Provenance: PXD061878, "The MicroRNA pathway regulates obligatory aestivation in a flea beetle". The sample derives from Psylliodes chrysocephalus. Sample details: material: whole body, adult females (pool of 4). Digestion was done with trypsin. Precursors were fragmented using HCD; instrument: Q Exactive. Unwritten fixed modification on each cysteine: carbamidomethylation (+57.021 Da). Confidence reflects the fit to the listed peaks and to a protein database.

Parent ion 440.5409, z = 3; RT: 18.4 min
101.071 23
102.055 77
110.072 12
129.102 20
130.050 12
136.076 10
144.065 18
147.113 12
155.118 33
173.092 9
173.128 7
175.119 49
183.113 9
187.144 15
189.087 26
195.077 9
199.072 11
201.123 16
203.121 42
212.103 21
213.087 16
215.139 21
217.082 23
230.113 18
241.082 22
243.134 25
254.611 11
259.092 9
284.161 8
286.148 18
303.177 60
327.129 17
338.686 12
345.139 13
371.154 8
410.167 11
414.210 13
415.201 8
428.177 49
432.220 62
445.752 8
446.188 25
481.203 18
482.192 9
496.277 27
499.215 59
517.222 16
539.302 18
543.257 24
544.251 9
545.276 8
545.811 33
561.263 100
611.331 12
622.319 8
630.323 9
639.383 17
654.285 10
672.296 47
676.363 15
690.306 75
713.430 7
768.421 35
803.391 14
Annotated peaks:
mz,ion
175.119,y1
303.177,y2
432.220,y3
561.263,y4
690.306,y5
803.391,y6
217.082,b2
345.139,b3
446.188,b4
517.222,b5
286.148,y2-NH3
414.210,y3-H2O
543.257,y4-H2O
672.296,y5-H2O
199.072,b2-H2O
327.129,b3-H2O
428.177,b4-H2O
499.215,b5-H2O
189.087,a2
173.092,internal TA
212.103,internal TQ-H2O
215.139,internal LE-CO
230.113,internal TQ
241.082,internal EE-H2O
243.134,internal LE
259.092,internal EE
101.071,immonium Q
102.055,immonium E
Candidate sequences:
- DTQTALEEEQR (99%)
Formula: C52H86N16O24
Monoisotopic mass: 1318.6001 Da
Matched intensity: 64%
Cleavages seen: 9 of 10
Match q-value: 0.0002
Protein: Myosin heavy chain, muscle (PSYICH_LOCUS1747, A0A9P0CBR1)
Taxon: Psylliodes chrysocephalus
Observed mass: 1318.601 Da